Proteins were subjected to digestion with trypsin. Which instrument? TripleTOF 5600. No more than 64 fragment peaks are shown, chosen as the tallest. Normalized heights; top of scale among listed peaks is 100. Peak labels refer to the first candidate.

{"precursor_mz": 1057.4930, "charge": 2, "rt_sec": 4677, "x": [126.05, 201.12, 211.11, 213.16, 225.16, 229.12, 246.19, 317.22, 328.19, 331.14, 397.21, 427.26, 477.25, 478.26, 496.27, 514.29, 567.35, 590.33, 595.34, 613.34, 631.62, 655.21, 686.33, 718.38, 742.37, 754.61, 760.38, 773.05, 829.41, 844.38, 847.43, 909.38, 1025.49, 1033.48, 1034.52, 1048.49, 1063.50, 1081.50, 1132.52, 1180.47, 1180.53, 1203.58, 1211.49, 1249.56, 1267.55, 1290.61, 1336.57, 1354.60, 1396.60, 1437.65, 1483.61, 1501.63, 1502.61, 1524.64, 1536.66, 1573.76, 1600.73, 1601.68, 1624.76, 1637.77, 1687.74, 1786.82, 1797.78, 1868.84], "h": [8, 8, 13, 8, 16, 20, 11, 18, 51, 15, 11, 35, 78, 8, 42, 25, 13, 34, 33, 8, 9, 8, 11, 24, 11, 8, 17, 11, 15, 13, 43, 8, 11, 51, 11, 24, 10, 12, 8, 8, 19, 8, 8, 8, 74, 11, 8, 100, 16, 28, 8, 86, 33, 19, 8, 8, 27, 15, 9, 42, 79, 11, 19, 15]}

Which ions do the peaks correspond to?
317.22 y3 +AVK | 477.25 y4 +C[+57.0215] | 590.33 y5 +I | 718.38 y6 +Q | 1033.48 y9 +GEE | 1180.53 y10 +M[+15.9949] | 1354.60 y12 +SS | 1501.63 y13 +M[+15.9949] | 1600.73 y14 +V | 1687.74 y15 +S | 844.38 y15++ | 1786.82 y16 +V | 229.12 b2 +DI | 328.19 b3 +V | 427.26 b4 +V | 514.29 b5 +S | 760.38 b7 +VM[+15.9949] | 847.43 b8 +S | 1081.50 b10 +SM[+15.9949] | 1267.55 b12 +GE | 1396.60 b13 +E | 1524.64 b14 +Q | 1637.77 b15 +I | 1797.78 b16 +C[+57.0215] | 1868.84 b17 +A | 1290.61 y12-CH4SO | 1336.57 y12-H2O | 1437.65 y13-CH4SO | 1483.61 y13-H2O | 211.11 b2-H2O | 496.27 b5-H2O | 595.34 b6-H2O | 742.37 b7-H2O | 829.41 b8-H2O | 1063.50 b10-H2O | 1249.56 b12-H2O | 201.12 a2 | 1025.49 precursor-CH4SO++ | 1048.49 precursor-H2O++ | 213.16 IV internal | 331.14 C[+57.0215]AV internal

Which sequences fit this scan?
DIVVSVM[+15.9949]SSM[+15.9949]GEEQIC[+57.0215]AVK
Estimated probability: 99%

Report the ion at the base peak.
That peak, m/z 1354.60, is y12: the last 12 residues (SSMGEEQICAVK), charge 1+.

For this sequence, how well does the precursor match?
Using the theoretical m/z of 1057.4943, one obtains an error of -1.3 ppm.